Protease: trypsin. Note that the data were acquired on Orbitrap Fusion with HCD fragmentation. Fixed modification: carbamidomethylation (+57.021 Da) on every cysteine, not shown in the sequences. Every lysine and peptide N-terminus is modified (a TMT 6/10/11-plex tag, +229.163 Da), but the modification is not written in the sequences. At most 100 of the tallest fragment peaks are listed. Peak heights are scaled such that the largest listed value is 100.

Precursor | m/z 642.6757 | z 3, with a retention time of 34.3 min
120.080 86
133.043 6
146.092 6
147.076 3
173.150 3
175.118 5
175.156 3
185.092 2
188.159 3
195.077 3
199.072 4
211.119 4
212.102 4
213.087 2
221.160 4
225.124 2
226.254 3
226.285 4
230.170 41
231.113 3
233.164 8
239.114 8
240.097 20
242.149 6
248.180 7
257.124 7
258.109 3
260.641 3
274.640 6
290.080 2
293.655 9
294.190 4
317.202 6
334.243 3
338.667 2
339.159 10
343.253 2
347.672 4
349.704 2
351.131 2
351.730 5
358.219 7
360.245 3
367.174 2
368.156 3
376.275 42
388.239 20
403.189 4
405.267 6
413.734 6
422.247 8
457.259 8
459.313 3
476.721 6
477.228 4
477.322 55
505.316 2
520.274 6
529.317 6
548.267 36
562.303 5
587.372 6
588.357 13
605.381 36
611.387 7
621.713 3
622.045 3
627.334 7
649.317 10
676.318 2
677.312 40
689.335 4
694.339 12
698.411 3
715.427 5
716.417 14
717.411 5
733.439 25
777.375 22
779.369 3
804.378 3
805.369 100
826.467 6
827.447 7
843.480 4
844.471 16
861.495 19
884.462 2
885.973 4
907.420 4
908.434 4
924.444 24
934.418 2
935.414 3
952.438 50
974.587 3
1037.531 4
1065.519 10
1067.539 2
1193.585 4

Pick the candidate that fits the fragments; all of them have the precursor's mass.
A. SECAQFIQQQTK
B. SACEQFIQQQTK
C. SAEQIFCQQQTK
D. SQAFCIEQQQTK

Answer: B

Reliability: 99%
What each peak is: 805.369 [b5] | 120.080 [imm(F)] | 477.322 [y2] | 952.438 [b6] | 376.275 [y1] | 230.170 [cleaved tag] | 677.312 [b4] | 548.267 [b3] | 605.381 [y3] | 733.439 [y4] | 924.444 [a6] | 777.375 [a5] | 388.239 [b2] | 240.097 [int. EQ-H2O] | 861.495 [y5] | 844.471 [y5-NH3] | 716.417 [y4-NH3] | 588.357 [y3-NH3] | 1065.519 [b7] | 649.317 [a4] | 422.247 [y5-H2O++] | 358.219 [y4-H2O++] | 257.124 [int. QQ] | 587.372 [y3-H2O] | 242.149 [int. IQ] | 317.202 [b1] | 133.043 [imm(C(cam))] | 520.274 [a3] | 715.427 [y4-H2O] | 843.480 [y5-H2O] | 1037.531 [a7] | 1193.585 [b8] | 294.190 [y3-H2O++] | 258.109 [int. EQ] | 974.587 [y6] | 360.245 [a2] | 935.414 [b6-NH3] | 459.313 [y2-H2O] | 934.418 [b6-H2O] | 290.080 [int. CE]